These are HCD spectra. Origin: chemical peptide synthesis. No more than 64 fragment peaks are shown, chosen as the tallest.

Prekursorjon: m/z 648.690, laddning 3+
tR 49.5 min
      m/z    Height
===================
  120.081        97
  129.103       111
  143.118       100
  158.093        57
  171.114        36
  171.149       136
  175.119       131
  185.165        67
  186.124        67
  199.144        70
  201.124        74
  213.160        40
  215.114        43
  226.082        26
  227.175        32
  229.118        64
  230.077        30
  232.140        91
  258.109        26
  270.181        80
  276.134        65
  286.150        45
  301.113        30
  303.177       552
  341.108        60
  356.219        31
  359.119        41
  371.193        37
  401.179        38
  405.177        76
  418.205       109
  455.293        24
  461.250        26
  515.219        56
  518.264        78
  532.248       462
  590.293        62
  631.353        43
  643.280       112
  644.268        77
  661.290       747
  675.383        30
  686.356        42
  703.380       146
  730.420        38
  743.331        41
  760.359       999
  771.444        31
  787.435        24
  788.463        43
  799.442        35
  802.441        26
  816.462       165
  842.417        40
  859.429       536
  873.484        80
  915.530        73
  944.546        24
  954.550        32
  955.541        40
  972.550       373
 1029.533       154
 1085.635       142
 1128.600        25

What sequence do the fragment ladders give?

With m/z 648.690 and charge 3+, the precursor has a neutral mass of 1943.048 Da.

Reading the y ions from the C-terminus, with water plus a proton (19.018) as the start:
y1 175.119: +156.101 = R
y2 232.140: +57.021 = G
y3 303.177: +71.037 = A
y4 418.205: +115.028 = D
y5 532.248: +114.043 = N
y6 661.290: +129.042 = E
y7 760.359: +99.069 = V
y8 859.429: +99.070 = V
y10 1029.533: +170.104 = a gap that could be A + V, or G + L/I
y11 1128.600: +99.067 = V
Taking the last y ion from MH+ leaves 815.46 = residues left unassigned

b series, N-terminal residue first, counted from a proton (1.007):
b2 186.124: +185.117 = a gap that could be G + K
b4 461.250: +275.126 = a gap that could be F + Q, or K + M(+15.99)
b5 590.293: +129.043 = E
b6 703.380: +113.087 = L/I
b7 816.462: +113.082 = L/I
b8 915.530: +99.068 = V
b9 972.550: +57.020 = G
b10 1085.635: +113.085 = L/I

What the steps support is {185.117}{275.126}ELLVGLVVENDAGR; they leave the rest open. Each L may be isoleucine.

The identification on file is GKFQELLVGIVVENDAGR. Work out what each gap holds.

GK accounts for the 185.117 gap (calc. 185.116).
FQ accounts for the 275.126 gap (calc. 275.127).
Calculated mass 1943.048 Da; observed 1943.048 Da.

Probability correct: 0.99
Marked peaks: 760.36 y7, 661.29 y6, 303.18 y3, 859.43 y8, 532.25 y5, 972.55 b9, 816.46 b7, 1029.53 y10, 703.38 b6, 1085.64 b10, 171.15 VV-CO internal, 175.12 y1, 643.28 y6-H2O, 418.21 y4, 143.12 GI-CO internal, 120.08 imm. F, 232.14 y2, 270.18 LVG internal, 518.26 FQEL internal, 644.27 y6-NH3, 405.18 FQE internal, 201.12 VE-CO internal, 915.53 b8, 199.14 VV internal, 186.12 b2, 185.17 LV-CO internal, 276.13 FQ internal, 229.12 VE internal, 590.29 b5, 341.11 END-H2O internal, 158.09 y1-NH3, 515.22 y5-NH3, 286.15 y3-NH3, 215.11 y2-NH3, 788.46 a7, 686.36 b6-NH3, 359.12 END internal, 743.33 y7-NH3, 213.16 LV internal, 401.18 y4-NH3, 371.19 QEL internal, 171.11 GI internal, 799.44 b7-NH3, 227.18 LL internal, 954.55 b9-H2O, 356.22 ELL internal, 301.11 NDA internal, 675.38 a6, 230.08 ND internal, 258.11 QE internal, 461.25 b4, 1128.60 y11